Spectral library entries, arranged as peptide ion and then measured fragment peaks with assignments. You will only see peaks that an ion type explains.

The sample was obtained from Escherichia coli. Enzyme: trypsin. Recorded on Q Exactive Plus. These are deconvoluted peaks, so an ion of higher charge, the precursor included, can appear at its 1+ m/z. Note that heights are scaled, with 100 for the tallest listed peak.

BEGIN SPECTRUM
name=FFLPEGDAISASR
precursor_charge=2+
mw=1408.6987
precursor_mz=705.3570
1115.569[15] y11
1002.484[100] y10
905.434[5] y9
776.389[9] y8
604.340[4] y6
420.221[3] y4
408.229[2] b3
399.152[1] internal PEGD
295.144[32] b2
267.149[24] a2
227.103[3] internal PE
199.108[2] internal PE-CO
185.129[1] internal AI
157.134[1] internal AI-CO
120.081[9] immonium F
END SPECTRUM
ID confidence: very high, 99%